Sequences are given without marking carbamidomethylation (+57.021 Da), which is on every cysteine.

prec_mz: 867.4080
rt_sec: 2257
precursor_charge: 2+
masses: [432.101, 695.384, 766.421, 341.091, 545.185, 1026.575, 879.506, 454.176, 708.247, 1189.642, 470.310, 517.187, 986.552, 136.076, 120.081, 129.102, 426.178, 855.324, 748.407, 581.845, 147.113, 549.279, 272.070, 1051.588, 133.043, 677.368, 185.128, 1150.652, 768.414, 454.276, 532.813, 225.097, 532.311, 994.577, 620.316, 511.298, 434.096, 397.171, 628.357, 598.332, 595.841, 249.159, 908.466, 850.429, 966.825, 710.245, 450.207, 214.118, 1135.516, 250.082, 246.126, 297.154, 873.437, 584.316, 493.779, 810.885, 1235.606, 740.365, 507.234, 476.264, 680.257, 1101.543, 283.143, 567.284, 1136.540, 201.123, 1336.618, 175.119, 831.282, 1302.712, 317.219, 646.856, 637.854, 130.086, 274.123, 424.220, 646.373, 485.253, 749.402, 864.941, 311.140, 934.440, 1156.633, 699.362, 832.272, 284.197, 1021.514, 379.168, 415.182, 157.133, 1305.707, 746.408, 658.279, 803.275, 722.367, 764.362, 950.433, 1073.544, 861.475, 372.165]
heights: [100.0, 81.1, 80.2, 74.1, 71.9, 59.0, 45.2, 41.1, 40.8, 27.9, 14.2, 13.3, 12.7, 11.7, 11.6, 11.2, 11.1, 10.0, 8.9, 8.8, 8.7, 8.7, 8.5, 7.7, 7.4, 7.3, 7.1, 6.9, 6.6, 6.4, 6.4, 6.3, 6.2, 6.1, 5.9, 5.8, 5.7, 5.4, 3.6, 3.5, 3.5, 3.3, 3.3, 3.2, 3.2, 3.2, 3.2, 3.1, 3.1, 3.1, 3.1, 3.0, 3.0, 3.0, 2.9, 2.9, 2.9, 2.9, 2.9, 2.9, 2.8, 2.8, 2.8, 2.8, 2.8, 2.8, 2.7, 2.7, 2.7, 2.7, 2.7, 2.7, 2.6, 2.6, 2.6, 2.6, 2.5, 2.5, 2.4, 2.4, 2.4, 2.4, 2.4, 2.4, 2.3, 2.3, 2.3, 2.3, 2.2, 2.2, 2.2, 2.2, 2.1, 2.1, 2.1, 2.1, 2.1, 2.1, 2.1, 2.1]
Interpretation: (-17.03)-QCCLYFIAPSGHGLK
Estimated probability: 99%
Not ruled out: none close
Modifications: cyclisation to pyroglutamate on the N-terminus
Molecular formula: C78H116N20O21S2
Mass error: -2.9 ppm
Explained intensity: 65%
Bonds covered: 12 of 14
Source protein: Septin-7 (SEPTIN7, Q16181)
Residues: 159-173
Measured neutral mass: 1732.801 Da
Fragment assignments: 120.08 -> imm F, 129.10 -> y1-H2O, 130.09 -> y1-NH3, 133.04 -> imm C(cam), 136.08 -> imm Y, 147.11 -> y1, 157.13 -> int. IA-CO, 185.13 -> int. IA, 246.13 -> int. CL-CO, 272.07 -> b2, 274.12 -> int. CL, 283.14 -> int. YF-CO, 311.14 -> int. YF, 317.22 -> y3, 424.22 -> int. LYF, 432.10 -> b3, 454.28 -> y4, 511.30 -> y5, 517.19 -> a4, 545.19 -> b4, 549.28 -> int. PSGHGL, 598.33 -> y6, 677.37 -> y7-H2O, 680.26 -> a5, 695.38 -> y7, 708.25 -> b5, 748.41 -> y8-H2O, 749.40 -> y8-NH3, 766.42 -> y8, 855.32 -> b6, 879.51 -> y9, 1026.58 -> y10, 1189.64 -> y11, 1302.71 -> y12

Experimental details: The sample originates from Homo sapiens. Sample conditions: run type: fraction series; strain: Hep3B; material: cells; health: hepatocellular carcinoma; method: Q Exactive, data-dependent LC-MS/MS; fraction: fraction 14. The method of fragmentation was HCD.